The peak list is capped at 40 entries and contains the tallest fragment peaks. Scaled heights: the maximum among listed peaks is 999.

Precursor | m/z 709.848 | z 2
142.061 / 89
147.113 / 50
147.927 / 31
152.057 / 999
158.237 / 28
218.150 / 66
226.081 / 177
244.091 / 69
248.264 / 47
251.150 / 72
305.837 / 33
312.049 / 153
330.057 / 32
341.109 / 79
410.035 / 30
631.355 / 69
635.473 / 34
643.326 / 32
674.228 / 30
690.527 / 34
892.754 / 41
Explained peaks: {"147.113": "y1 +K", "218.150": "y2 +A", "631.355": "y5 +HYL", "244.091": "b2 +EN", "226.081": "b2-H2O", "341.109": "b3-H2O"}
Top hit: ENDSTLQHYLAK (90%)
Chemical formula: C61H95N17O22
Matched intensity: 23%
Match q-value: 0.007
Organism: Caenorhabditis elegans
Neutral mass: 1417.681 Da

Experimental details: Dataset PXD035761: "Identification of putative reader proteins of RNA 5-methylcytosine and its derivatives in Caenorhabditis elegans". The sample derives from Caenorhabditis elegans. The protein sample was treated with trypsin for digestion. The instrument used was Q Exactive. Charge deconvolution was applied to those fragments whose charge was readable.